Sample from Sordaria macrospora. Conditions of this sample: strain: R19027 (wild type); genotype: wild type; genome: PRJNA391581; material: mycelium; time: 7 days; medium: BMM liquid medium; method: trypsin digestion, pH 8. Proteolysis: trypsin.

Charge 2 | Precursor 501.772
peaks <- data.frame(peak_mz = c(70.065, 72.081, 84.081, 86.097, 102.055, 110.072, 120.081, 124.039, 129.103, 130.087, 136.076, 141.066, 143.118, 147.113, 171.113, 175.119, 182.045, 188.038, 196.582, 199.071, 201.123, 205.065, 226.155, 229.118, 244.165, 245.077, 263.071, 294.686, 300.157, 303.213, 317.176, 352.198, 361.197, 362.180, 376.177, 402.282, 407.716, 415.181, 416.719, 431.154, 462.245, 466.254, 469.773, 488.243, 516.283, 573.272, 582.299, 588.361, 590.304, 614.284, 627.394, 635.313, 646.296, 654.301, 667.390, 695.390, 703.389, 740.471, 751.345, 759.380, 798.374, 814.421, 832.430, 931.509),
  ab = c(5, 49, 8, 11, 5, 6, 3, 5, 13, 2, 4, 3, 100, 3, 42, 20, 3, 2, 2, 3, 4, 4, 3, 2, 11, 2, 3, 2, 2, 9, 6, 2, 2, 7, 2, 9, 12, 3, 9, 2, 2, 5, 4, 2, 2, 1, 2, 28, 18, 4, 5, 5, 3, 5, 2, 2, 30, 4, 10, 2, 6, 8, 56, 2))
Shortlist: {"AVEDWVKR": "99%"}
Modifications: none
Molecular formula: C45H71N13O13
Theoretical neutral mass: 1001.5294 Da
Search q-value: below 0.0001
From protein: Glucose-methanol-choline oxidoreductase N-terminal domain-containing protein (SMACR_06860, A0A8S8Z9Q7)
Protein's organism: Sordaria macrospora
Order not shown by the fragments: none
Fragment assignments: y1 at 175.119, y2 at 303.213, y3 at 402.282, y4 at 588.361, y4(2+) at 294.686, y5 at 703.389, y5(2+) at 352.198, y6 at 832.430, y6(2+) at 416.719, y7(2+) at 466.254, b2 at 171.113, b3 at 300.157, b4 at 415.181, y6-18 at 814.421, y6-18(2+) at 407.716, a2 at 143.118, VE-28 internal at 201.123, VE internal at 229.118, ED internal at 245.077, EDW internal at 431.154, Imm-V at 72.081, Imm-K-17 at 84.081, Imm-E at 102.055